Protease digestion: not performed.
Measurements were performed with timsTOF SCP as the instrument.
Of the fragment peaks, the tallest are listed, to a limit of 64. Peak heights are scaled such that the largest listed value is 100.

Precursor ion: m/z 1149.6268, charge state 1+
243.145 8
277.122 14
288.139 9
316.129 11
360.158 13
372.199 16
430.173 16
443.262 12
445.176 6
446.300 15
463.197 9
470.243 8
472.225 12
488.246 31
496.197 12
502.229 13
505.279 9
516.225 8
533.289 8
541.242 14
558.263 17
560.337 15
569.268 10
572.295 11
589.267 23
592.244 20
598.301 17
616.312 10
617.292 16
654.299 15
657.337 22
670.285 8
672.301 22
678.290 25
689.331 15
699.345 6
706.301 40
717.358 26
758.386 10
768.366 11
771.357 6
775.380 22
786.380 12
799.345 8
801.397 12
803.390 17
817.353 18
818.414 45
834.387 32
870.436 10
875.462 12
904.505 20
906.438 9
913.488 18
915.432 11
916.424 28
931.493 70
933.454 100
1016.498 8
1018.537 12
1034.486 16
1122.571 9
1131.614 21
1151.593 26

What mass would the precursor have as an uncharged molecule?
1148.620 Da, the result of (m/z minus 1.00728) times 1.

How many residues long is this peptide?
A total of 10 residues.

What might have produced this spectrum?
  KPFDQTTISL - 0.99

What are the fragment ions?
360.158 [int. PFD], 488.246 [b4], 589.267 [int. PFDQT], 598.301 [b5-18], 616.312 [b5], 699.345 [b6-18], 717.358 [b6], 801.397 [b7-17], 818.414 [b7], 906.438 [y8-18], 913.488 [b8-18], 931.493 [b8], 1018.537 [b9], 1131.614 [prec-18]

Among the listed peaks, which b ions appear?
b4, b5, b6, b7, b8 and b9.